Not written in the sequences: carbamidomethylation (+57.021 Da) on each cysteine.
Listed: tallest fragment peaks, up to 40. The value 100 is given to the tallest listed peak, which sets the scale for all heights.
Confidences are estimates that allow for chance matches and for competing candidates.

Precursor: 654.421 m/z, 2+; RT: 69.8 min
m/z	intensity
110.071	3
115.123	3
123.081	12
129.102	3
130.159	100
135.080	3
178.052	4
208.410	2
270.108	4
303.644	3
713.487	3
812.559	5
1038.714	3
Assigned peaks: 713.487 -> y_7, 812.559 -> y_8, 1038.714 -> y_10, 270.108 -> b_3, 129.102 -> y_1-H2O
Plausible peptides:
1. GPDLLVALLGVLK: 0.90
PTMs: none; Formula: C62H110N14O16; Matched intensity: 12%; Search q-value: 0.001; Protein match: Non-ribosomal peptide synthetase (RAM_32020, A0A9R0P1Z2); Observed mass: 1306.827 Da

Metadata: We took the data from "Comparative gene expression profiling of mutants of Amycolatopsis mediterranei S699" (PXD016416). Source organism: Amycolatopsis mediterranei S699. Conditions of this sample: material: cells. Digestion: trypsin. Run on Q Exactive.